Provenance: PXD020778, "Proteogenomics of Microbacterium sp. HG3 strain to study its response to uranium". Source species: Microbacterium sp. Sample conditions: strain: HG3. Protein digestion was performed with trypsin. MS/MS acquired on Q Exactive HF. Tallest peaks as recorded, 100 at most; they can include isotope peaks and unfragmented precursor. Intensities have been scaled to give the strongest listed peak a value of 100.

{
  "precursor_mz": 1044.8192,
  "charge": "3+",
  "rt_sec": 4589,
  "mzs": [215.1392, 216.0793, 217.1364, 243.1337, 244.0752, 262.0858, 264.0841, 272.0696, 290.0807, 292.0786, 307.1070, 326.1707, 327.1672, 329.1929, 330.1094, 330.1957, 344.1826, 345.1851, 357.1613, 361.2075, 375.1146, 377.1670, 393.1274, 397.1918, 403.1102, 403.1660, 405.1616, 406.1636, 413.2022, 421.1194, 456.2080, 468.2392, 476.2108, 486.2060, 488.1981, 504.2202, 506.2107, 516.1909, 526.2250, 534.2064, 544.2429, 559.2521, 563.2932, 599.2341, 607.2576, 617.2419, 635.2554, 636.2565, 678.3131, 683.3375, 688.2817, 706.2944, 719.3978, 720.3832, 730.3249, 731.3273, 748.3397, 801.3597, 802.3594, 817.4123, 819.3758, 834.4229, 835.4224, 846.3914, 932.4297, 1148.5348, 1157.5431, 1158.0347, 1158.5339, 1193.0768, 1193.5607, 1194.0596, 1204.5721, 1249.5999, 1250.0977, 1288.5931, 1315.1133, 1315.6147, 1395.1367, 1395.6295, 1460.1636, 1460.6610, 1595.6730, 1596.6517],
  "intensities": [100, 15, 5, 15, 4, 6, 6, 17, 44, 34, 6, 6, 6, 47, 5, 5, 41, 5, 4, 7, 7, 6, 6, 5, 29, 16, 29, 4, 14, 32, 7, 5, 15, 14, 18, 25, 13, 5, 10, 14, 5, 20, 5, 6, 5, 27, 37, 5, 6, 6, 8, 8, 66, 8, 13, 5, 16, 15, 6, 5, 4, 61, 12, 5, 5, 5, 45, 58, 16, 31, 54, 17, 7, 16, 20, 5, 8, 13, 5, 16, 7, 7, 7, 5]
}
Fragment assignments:
* 329.19 = y3
* 719.40 = y6
* 834.42 = y7
* 1204.57 = y11
* 1157.54 = y21(2+)
* 1249.60 = y23(2+)
* 1315.11 = y24(2+)
* 1395.14 = y25(2+)
* 215.14 = b2
* 344.18 = b3
* 504.22 = b4
* 635.26 = b5
* 748.34 = b6
* 819.38 = b7
* 932.43 = y8-NH3
* 1288.59 = y12-NH3
* 1148.53 = y21-H2O(2+)
* 326.17 = b3-H2O
* 486.21 = b4-H2O
* 617.24 = b5-H2O
* 730.32 = b6-H2O
* 801.36 = b7-H2O
* 607.26 = a5
* 243.13 = internal-LE
* 262.09 = internal-EC[Carbamidomethyl]-CO
* 264.08 = internal-C[Carbamidomethyl]M-CO
* 272.07 = internal-EC[Carbamidomethyl]-H2O
* 290.08 = internal-EC[Carbamidomethyl]
* 292.08 = internal-C[Carbamidomethyl]M
* 327.17 = internal-PTQ
* 403.11 = internal-EC[Carbamidomethyl]M-H2O
* 403.17 = internal-LEC[Carbamidomethyl]
* 405.16 = internal-C[Carbamidomethyl]MI
* 421.12 = internal-EC[Carbamidomethyl]M
* 456.21 = internal-PTQE
* 534.21 = internal-LEC[Carbamidomethyl]M
* 330.20 = y3 M+1
* 345.19 = b3 M+1
* 406.16 = internal-C[Carbamidomethyl]MI M+1
* 636.26 = b5 M+1
* 731.33 = b6-H2O M+1
* 802.36 = b7-H2O M+1
* 835.42 = y7 M+1
* 1158.03 = y21(2+) M+1
* 1158.53 = y21(2+) M+2
* 1250.10 = y23(2+) M+1
* 1315.61 = y24(2+) M+1
* 1395.63 = y25(2+) M+1
Proposed peptides:
1. TLEC[Carbamidomethyl]MIAPTQEGGIYYTGPTDDFSRPGR: 0.90
Formula: C135H206N36O46S2 | Calculated mass: 3131.4328 Da | Precursor mass error: +0.9 ppm | Bonds covered: 10 of 27 | Measured neutral mass: 3131.436 Da